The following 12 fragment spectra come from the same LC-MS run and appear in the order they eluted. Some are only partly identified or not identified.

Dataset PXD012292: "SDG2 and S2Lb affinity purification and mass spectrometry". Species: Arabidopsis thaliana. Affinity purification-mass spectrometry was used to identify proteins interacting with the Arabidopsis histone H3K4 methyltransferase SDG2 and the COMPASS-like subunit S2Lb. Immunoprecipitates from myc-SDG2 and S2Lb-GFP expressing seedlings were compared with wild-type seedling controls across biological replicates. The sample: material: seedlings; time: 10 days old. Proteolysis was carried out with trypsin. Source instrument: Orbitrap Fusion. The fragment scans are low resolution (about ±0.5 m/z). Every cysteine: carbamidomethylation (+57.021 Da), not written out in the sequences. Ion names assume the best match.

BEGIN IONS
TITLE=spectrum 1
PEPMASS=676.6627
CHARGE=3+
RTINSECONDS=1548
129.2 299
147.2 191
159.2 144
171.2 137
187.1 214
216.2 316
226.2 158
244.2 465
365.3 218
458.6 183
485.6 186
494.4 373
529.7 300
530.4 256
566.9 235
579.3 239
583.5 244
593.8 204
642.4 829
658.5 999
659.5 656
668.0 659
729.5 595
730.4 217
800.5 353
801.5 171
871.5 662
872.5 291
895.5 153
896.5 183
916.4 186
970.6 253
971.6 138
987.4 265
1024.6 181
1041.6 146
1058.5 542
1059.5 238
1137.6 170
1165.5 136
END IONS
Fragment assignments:
m/z 147.2: y1 +K
m/z 729.5: y6
m/z 365.3: y6^2+
m/z 800.5: y7 +A
m/z 871.5: y8 +A
m/z 970.6: y9 +V
m/z 1041.6: y10 +A
m/z 171.2: b1 +[+42.0106]-K
m/z 916.4: b8
m/z 458.6: b8^2+
m/z 987.4: b9 +A
m/z 494.4: b9^2+
m/z 1058.5: b10 +A
m/z 529.7: b10^2+
m/z 579.3: b11^2+ +V
m/z 1024.6: y10-17
m/z 730.4: y6 isotope
m/z 801.5: y7 isotope
m/z 872.5: y8 isotope
m/z 971.6: y9 isotope
m/z 1059.5: b10 isotope
Interpretation: [+42.0106]-KDGEEGEEAAVAAPEEVKK - 35%

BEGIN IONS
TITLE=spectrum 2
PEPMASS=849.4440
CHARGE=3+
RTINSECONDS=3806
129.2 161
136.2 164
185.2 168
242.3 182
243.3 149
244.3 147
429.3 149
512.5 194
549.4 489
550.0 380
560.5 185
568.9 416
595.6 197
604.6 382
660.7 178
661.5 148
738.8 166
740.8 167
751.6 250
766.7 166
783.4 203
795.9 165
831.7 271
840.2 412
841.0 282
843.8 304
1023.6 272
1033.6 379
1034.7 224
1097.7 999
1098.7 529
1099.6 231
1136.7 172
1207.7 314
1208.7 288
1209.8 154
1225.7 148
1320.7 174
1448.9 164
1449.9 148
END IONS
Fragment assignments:
m/z 1097.7: y10
m/z 549.4: y10^2+
m/z 1225.7: y11 +Q
m/z 751.6: b8
m/z 1023.6: b11 +TGN
m/z 512.5: b11^2+
m/z 1136.7: b12 +L
m/z 568.9: b12^2+
m/z 1207.7: b13 +A
m/z 604.6: b13^2+
m/z 1448.9: b15 +LQ
m/z 129.2: y1-18 or y2-18^2+
m/z 595.6: b13-18^2+ or b6
m/z 1320.7: y12-18 or b14
m/z 136.2: Imm-Y
m/z 1098.7: y10 isotope
m/z 1208.7: b13 isotope
m/z 1449.9: b15 isotope
Interpretation: SHLGSLGVTGNLALQPM[+15.9949]YTLSGGQK selected as M+1 - 85%
Mods: oxidation on M17
Bond coverage: 6 of 24

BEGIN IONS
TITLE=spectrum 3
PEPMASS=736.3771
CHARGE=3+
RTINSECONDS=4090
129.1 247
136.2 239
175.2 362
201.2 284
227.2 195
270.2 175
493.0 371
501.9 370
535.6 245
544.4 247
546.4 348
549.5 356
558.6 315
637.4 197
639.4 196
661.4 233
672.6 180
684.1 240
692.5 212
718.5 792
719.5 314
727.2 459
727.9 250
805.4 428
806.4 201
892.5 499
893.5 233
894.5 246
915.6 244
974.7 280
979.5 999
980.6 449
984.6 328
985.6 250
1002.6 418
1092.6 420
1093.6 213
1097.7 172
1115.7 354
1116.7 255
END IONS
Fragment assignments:
m/z 175.2: y1 +R
m/z 546.4: y5
m/z 661.4: y6 +N[+0.9840]
m/z 718.5: y7 +G
m/z 805.4: y8 +S
m/z 892.5: y9 +S
m/z 979.5: y10 +S
m/z 1092.6: y11 +I
m/z 915.6: b8
m/z 1002.6: b9 +S
m/z 501.9: b9^2+
m/z 1115.7: b10 +I
m/z 558.6: b10^2+
m/z 270.2: b3-18
m/z 984.6: b9-18
m/z 1097.7: b10-18
m/z 549.5: b10-18^2+
m/z 894.5: b18-18^2+
m/z 974.7: a9
m/z 719.5: y7 isotope
m/z 806.4: y8 isotope
m/z 893.5: y9 isotope
m/z 980.6: y10 isotope
m/z 985.6: b9-18 isotope
m/z 1093.6: y11 isotope
m/z 1116.7: b10 isotope
Interpretation: STVEKELQSIISSSGN[+0.9840]GSLNR - 90%; alternatively STVEKELQSIISSSGNGSLN[+0.9840]R - 5%
These differ only in where the modification sits.
Mods: deamidation on N16
Bond coverage: 10 of 20

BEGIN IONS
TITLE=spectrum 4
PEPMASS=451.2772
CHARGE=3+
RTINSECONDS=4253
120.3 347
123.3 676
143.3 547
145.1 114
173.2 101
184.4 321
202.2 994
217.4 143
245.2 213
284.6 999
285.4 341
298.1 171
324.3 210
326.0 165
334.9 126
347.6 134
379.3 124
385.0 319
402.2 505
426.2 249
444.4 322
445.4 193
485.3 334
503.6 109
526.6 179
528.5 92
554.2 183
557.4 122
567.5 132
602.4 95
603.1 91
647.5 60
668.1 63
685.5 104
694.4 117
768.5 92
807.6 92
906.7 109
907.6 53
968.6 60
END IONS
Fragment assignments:
m/z 444.4: y4
m/z 557.4: y5 +L
m/z 694.4: y6 +H
m/z 807.6: y7 +L
m/z 906.7: y8 +V
m/z 503.6: y9^2+ +V
m/z 554.2: y10^2+ +T
m/z 602.4: y11^2+ +P
m/z 402.2: y11^3+
m/z 245.2: b2 +FP
m/z 123.3: b2^2+
m/z 907.6: b8
m/z 603.1: b11^2+ +PSL
m/z 120.3: Imm-F
Interpretation: FPTVVLHLPSLK selected as M+1 - 99%
Mods: none
Bond coverage: 9 of 11

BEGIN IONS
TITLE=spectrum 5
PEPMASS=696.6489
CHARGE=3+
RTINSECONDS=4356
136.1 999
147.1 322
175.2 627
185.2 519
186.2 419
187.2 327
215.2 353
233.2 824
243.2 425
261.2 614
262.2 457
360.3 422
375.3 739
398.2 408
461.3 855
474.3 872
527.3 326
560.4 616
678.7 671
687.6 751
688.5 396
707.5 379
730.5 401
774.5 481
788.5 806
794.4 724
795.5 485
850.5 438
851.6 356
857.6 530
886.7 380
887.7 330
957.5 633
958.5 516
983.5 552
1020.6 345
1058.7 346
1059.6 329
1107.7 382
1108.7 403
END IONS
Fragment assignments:
m/z 175.2: y1 +R
m/z 360.3: y3 +AN
m/z 461.3: y4 +T
m/z 560.4: y5 +V
m/z 707.5: y6 +M[+15.9949]
m/z 794.4: y7 +S
m/z 957.5: y8 +Y
m/z 1058.7: y9 +T
m/z 857.6: y15^2+
m/z 261.2: b2 +[+42.0106]-AF
m/z 375.3: b3 +N
m/z 243.2: b2-18
m/z 233.2: a2
m/z 136.1: Imm-Y
Interpretation: [+42.0106]-AFNPTQAEETYSM[+15.9949]VTANR - 80%

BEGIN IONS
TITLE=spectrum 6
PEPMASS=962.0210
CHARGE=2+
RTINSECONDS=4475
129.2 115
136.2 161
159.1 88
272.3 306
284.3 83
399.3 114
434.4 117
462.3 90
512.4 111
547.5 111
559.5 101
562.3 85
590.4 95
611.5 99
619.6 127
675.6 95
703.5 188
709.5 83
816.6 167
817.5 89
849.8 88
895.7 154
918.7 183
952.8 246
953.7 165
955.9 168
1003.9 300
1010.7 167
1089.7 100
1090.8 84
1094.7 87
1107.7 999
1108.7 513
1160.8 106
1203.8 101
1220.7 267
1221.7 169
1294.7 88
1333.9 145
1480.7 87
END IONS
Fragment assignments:
m/z 399.3: y3 +HDK
m/z 512.4: y4 +L
m/z 611.5: y5 +V
m/z 1107.7: y10
m/z 1220.7: y11 +L
m/z 1333.9: y12 +I
m/z 462.3: b5
m/z 590.4: b6 +Q
m/z 703.5: b7 +I
m/z 816.6: b8 +L
m/z 1089.7: y10-18
m/z 1203.8: y11-17
m/z 434.4: a5
m/z 562.3: a6
m/z 129.2: a2 or y1-18
m/z 895.7: y8 or b9-18
m/z 1010.7: y9 or b10-18
m/z 817.5: b8 isotope
m/z 1090.8: y10-18 isotope
m/z 1108.7: y10 isotope
m/z 1221.7: y11 isotope
Interpretation: GVTGFQILPN[+0.9840]GNIVLHDK - 95%
Mods: deamidation on N10
Bond coverage: 7 of 17

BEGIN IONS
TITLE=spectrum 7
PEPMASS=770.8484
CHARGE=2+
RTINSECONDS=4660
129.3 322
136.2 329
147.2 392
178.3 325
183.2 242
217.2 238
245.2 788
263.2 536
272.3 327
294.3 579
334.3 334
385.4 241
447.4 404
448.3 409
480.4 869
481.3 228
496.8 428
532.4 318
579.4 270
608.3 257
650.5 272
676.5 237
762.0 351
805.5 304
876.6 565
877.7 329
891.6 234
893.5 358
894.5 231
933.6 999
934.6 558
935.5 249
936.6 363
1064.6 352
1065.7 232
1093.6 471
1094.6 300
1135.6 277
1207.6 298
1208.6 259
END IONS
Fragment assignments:
m/z 147.2: y1 +K
m/z 294.3: y2 +F
m/z 480.4: y3 +W
m/z 579.4: y4 +V
m/z 650.5: y5 +A
m/z 876.6: y7 +PE
m/z 933.6: y8 +G
m/z 1093.6: y9 +C
m/z 1207.6: y10 +N
m/z 263.2: b2 +[+42.0106]-YG
m/z 334.3: b3 +A
m/z 448.3: b4 +N
m/z 608.3: b5 +C
m/z 891.6: b8 +GPE
m/z 129.3: y1-18
m/z 245.2: b2-18
m/z 178.3: a1
m/z 762.0: prec-18^2+
m/z 136.2: Imm-Y
m/z 481.3: y3 isotope
m/z 877.7: y7 isotope
m/z 934.6: y8 isotope
m/z 1094.6: y9 isotope
m/z 1208.6: y10 isotope
Interpretation: [+42.0106]-YGANCGPEAVWFK - 85%
Mods: acetylation on the N-terminus
Bond coverage: 10 of 12

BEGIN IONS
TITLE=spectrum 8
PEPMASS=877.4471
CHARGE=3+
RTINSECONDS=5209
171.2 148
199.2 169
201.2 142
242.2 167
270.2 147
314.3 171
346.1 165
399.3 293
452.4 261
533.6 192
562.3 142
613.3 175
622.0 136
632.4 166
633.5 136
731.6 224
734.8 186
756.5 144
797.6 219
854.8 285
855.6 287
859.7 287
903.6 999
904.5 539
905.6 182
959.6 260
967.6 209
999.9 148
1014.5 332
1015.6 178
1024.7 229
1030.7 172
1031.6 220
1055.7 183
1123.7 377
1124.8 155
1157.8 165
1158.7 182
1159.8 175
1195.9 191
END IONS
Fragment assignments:
m/z 903.6: y9
m/z 452.4: y9^2+
m/z 1031.6: y10 +Q
m/z 242.2: b2 +[+26.0157]-SK
m/z 967.6: b9
m/z 1024.7: b10 +G
m/z 1123.7: b11 +V
m/z 201.2: y2-17
m/z 855.6: b16-18^2+
m/z 1055.7: b20-18^2+
m/z 904.5: y9 isotope
m/z 1124.8: b11 isotope
Interpretation: [+26.0157]-SKPETGEVIGVFESLQPSDTDLGAK - 25%

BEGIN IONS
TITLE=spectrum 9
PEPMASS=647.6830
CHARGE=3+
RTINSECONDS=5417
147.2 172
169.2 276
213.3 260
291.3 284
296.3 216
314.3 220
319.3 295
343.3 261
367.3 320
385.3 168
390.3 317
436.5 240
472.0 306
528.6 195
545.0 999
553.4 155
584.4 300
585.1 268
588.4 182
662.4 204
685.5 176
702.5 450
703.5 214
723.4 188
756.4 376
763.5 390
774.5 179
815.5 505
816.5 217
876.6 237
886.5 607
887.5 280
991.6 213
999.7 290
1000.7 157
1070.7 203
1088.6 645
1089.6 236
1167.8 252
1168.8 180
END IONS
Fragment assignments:
m/z 147.2: y1 +K
m/z 588.4: y5
m/z 702.5: y6 +N
m/z 815.5: y7 +L
m/z 886.5: y8 +A
m/z 999.7: y9 +L
m/z 1070.7: y10 +A
m/z 1167.8: y11 +P
m/z 584.4: y11^2+
m/z 319.3: b2 +[+42.0106]-LY
m/z 390.3: b3 +A
m/z 774.5: b7
m/z 436.5: b8^2+ +P
m/z 472.0: b9^2+ +A
m/z 528.6: b10^2+ +L
m/z 756.4: b7-18
m/z 685.5: y6-17 or b6-18
m/z 703.5: y6 isotope
m/z 816.5: y7 isotope
m/z 887.5: y8 isotope
m/z 1000.7: y9 isotope
m/z 1168.8: y11 isotope
Interpretation: [+42.0106]-LYAPESAPALALNAQIEK - 70%

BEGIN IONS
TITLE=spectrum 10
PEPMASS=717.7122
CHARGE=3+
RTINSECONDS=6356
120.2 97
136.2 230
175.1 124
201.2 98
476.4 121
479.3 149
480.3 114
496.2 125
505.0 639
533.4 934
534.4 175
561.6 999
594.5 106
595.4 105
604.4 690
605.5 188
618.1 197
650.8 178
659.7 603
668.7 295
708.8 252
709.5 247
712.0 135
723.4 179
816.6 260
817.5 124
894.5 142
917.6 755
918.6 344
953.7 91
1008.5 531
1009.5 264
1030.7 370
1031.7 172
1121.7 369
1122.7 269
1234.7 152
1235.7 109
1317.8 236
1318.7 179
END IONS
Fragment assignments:
m/z 175.1: y1 +R
m/z 476.4: y4 +TAE
m/z 533.4: y5 +G
m/z 604.4: y6 +A
m/z 816.6: y8 +VI
m/z 917.6: y9 +T
m/z 1030.7: y10 +L
m/z 479.3: b4
m/z 723.4: b6 +PF
m/z 894.5: b8 +GN
m/z 1008.5: b9 +N
m/z 505.0: b9^2+
m/z 1121.7: b10 +L
m/z 561.6: b10^2+
m/z 1234.7: b11 +L
m/z 618.1: b11^2+
m/z 668.7: b12^2+ +T
m/z 1317.8: b12-18
m/z 659.7: b12-18^2+
m/z 136.2: a1
m/z 712.0: prec-18^3+
m/z 120.2: Imm-F
m/z 534.4: y5 isotope
m/z 605.5: y6 isotope
m/z 817.5: y8 isotope
m/z 918.6: y9 isotope
m/z 1009.5: b9 isotope
m/z 1031.7: y10 isotope
m/z 1122.7: b10 isotope
m/z 1235.7: b11 isotope
m/z 1318.7: b12-18 isotope
Interpretation: [+26.0157]-HLSDPFGNNLLTVIAGTAER - 40%

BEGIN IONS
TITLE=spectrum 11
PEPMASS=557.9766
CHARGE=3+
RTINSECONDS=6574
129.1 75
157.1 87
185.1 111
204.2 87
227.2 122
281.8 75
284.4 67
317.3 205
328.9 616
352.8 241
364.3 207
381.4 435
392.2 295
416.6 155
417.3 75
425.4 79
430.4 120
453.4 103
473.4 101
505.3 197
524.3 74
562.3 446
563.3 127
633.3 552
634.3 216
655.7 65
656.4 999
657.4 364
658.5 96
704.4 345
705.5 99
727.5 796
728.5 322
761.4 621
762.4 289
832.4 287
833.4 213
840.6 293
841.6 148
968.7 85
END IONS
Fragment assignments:
m/z 204.2: y2 +GK
m/z 317.3: y3 +L
m/z 430.4: y4 +I
m/z 656.4: y6 +PE
m/z 328.9: y6^2+
m/z 727.5: y7 +A
m/z 840.6: y8 +I
m/z 968.7: y10 +GA
m/z 392.2: b3 +[+26.0157]-FAM[+15.9949]
m/z 505.3: b4 +L
m/z 562.3: b5 +G
m/z 281.8: b5^2+
m/z 633.3: b6 +A
m/z 704.4: b7 +A
m/z 352.8: b7^2+
m/z 761.4: b8 +G
m/z 381.4: b8^2+
m/z 832.4: b9 +A
m/z 416.6: b9^2+
m/z 473.4: b10^2+ +I
m/z 129.1: y1-18
m/z 227.2: b2-18
m/z 364.3: y7^2+ or a3
m/z 563.3: b5 isotope
m/z 634.3: b6 isotope
m/z 657.4: y6 isotope
m/z 705.5: b7 isotope
m/z 728.5: y7 isotope
m/z 762.4: b8 isotope
m/z 841.6: y8 isotope
Interpretation: [+26.0157]-FAM[+15.9949]LGAAGAIAPEILGK - 85%
Mods: an acetaldehyde adduct on the N-terminus and oxidation on M3
Bond coverage: 12 of 16

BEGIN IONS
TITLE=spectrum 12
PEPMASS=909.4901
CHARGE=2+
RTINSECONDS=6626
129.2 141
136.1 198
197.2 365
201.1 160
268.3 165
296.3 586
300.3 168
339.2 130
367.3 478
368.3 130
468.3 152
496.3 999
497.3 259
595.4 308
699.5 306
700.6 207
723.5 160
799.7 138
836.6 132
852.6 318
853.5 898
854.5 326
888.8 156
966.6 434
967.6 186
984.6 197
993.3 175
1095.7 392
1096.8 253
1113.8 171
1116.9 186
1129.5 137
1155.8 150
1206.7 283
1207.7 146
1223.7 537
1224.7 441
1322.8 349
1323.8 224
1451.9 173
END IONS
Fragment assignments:
m/z 853.5: y7
m/z 966.6: y8 +L
m/z 1095.7: y9 +E
m/z 1223.7: y10 +Q
m/z 1322.8: y11 +V
m/z 1451.9: y12 +E
m/z 197.2: b2 +[+26.0157]-LG
m/z 296.3: b3 +V
m/z 367.3: b4 +A
m/z 496.3: b5 +E
m/z 595.4: b6 +V
m/z 723.5: b7 +Q
m/z 852.6: b8 +E
m/z 129.2: y1-18
m/z 1206.7: y10-17
m/z 268.3: a3
m/z 339.2: a4
m/z 468.3: a5
m/z 368.3: b4 isotope
m/z 497.3: b5 isotope
m/z 854.5: y7 isotope
m/z 967.6: y8 isotope
m/z 1096.8: y9 isotope
m/z 1207.7: y10-17 isotope
m/z 1224.7: y10 isotope
m/z 1323.8: y11 isotope
Interpretation: [+26.0157]-LGVAEVQELPFFDTVK - 85%
Mods: an acetaldehyde adduct on the N-terminus
Bond coverage: 8 of 15